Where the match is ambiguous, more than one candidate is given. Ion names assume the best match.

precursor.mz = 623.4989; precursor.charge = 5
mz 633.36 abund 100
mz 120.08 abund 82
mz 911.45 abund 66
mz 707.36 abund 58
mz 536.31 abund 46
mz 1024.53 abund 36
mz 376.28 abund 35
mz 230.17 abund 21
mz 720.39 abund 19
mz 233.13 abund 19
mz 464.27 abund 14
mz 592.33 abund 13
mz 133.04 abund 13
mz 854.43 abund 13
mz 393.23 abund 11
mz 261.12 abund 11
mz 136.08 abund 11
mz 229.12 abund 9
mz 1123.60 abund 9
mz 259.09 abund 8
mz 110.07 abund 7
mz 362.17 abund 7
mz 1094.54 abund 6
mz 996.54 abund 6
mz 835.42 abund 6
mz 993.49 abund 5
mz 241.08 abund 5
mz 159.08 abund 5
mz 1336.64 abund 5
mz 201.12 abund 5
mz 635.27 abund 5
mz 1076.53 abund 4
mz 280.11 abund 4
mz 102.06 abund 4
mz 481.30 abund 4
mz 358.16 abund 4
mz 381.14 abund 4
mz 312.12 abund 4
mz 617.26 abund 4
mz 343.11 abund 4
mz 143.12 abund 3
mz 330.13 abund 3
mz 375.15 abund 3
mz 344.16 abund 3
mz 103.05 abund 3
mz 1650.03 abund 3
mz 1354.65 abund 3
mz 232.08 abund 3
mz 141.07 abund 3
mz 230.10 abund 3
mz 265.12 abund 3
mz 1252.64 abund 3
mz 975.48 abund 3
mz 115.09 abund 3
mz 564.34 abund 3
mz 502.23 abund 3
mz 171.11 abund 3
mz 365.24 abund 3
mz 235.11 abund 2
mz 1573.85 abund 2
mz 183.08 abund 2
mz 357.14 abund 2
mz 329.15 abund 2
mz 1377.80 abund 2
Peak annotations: {"376.28": "y1", "536.31": "y2", "633.36": "y3", "720.39": "y4", "835.42": "y5", "993.49": "y7", "1094.54": "y8", "1354.65": "y10", "393.23": "b1", "464.27": "b2", "592.33": "b3", "707.36": "b4", "854.43": "b5", "911.45": "b6", "1024.53": "b7", "1123.60": "b8", "1252.64": "b9", "975.48": "y7-H2O", "1076.53": "y8-H2O", "1336.64": "y10-H2O", "365.24": "a1", "564.34": "a3", "996.54": "a7", "141.07": "int. TG-H2O", "143.12": "int. GL-CO", "159.08": "int. TG", "171.11": "int. GL", "201.12": "int. VE-CO", "229.12": "int. VE", "232.08": "int. AC[+57.0215]", "233.13": "int. PY-CO", "241.08": "int. EE-H2O", "259.09": "int. EE", "261.12": "int. PY", "265.12": "int. YT", "312.12": "int. EEA-H2O", "330.13": "int. EEA", "344.16": "int. PYT-H2O", "358.16": "int. VEE", "362.17": "int. PYT", "375.15": "int. TGTD", "635.27": "int. PYTGTD", "102.06": "immonium E", "120.08": "immonium F", "133.04": "immonium C(cam)", "136.08": "immonium Y", "230.17": "tag ion"}
Best hit: [+229.1629]-YAQDFGLVEEAC[+57.0215]FPYTGTDSPC[+57.0215]K[+229.1629], 99%
Mods: a TMT 6/10/11-plex tag on the N-terminus, carbamidomethylation on C12, carbamidomethylation on C22 and a TMT 6/10/11-plex tag on K23 | Elemental formula: C133[13C]8H207N29[15N]2O44S2 | Matched intensity: 93% | Backbone bonds with an ion: 17 of 22 | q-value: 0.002 | Measured neutral mass: 3112.458 Da

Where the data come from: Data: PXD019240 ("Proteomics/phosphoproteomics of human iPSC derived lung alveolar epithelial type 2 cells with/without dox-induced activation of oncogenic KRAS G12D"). Species: Homo sapiens. Recorded for this sample: strain: iPSC line with NKX2-1 GFP and SFTPC tdTomato reporters; material: iPSC-derived alveolar epithelial type 2 cells; genotype: doxycycline-inducible KRAS G12D in AAVS1; extract: whole proteome; tmt mix: doxycycline vs vehicle. Digestion enzyme: trypsin. The instrument used was Q Exactive HF-X. Fragments with a clear isotope pattern were recalculated as singly charged ions.